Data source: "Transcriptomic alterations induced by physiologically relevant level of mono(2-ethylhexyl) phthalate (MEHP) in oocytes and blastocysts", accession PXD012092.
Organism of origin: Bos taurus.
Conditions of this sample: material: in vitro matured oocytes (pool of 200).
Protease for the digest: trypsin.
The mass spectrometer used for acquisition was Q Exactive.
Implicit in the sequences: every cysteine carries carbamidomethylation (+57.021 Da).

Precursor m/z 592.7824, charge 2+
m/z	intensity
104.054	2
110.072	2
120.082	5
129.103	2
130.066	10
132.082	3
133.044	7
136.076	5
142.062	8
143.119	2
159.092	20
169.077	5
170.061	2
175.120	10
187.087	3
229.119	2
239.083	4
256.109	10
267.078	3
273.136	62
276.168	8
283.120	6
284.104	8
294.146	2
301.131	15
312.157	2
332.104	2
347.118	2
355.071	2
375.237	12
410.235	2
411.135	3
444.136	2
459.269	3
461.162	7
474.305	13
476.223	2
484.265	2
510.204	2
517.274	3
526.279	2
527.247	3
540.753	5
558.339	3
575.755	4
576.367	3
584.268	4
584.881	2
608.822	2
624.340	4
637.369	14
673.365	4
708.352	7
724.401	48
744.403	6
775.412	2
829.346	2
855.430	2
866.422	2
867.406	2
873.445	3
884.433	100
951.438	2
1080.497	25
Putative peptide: NWCSYVVTR (secure, 99%)
Mass error: +4.9 ppm
Explained intensity: 69%
Backbone bonds with an ion: 7 of 8
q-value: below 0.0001
Protein match: EMI domain containing 1 (EMID1, A0AAA9SKR0)
Position in protein: 35-43
Observed mass: 1183.550 Da
Order not shown by the fragments: N1-W2
Assigned peaks: y1 +R = 175.120, y2 +T = 276.168, y3 +V = 375.237, y4 +V = 474.305, y5 +Y = 637.369, y6 +S = 724.401, y7 +C = 884.433, b2 +NW = 301.131, b3 +C = 461.162, y7-H2O = 866.422, y7-NH3 = 867.406, y8-NH3^2+ = 527.247, b2-H2O = 283.120, b2-NH3 = 284.104, b3-NH3 = 444.136, a2 = 273.136, precursor-NH3^2+ = 584.268, internal WC = 347.118, internal CSY = 411.135, internal CSYV = 510.204, imm. C(cam) = 133.044, imm. Y = 136.076, imm. W = 159.092